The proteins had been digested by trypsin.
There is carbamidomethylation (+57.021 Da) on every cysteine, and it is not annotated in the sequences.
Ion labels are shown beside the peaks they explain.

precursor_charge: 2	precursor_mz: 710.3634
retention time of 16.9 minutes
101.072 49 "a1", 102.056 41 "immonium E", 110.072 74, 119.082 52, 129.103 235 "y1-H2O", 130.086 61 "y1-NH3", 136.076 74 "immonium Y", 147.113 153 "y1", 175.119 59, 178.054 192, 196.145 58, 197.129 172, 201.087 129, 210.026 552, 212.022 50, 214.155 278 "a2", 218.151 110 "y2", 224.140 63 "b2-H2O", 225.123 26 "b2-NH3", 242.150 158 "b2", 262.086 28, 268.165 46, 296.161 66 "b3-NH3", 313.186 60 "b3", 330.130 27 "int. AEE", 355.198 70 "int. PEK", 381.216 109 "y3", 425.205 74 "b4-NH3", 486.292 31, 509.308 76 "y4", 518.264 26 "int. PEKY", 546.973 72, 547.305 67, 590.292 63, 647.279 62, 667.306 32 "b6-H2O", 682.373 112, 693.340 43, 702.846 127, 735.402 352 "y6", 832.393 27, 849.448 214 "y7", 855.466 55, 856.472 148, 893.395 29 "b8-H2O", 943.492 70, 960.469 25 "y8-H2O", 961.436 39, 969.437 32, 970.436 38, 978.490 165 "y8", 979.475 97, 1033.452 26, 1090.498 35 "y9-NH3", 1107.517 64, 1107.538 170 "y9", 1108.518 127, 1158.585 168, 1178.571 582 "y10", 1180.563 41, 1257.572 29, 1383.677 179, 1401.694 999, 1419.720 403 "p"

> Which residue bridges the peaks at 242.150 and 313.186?
Gap of 71.036 observed, consistent with residue mass 71.037 for alanine (A).

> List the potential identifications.
QLAEENPEKYAK (0.90)

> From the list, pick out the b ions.
b2 and b3.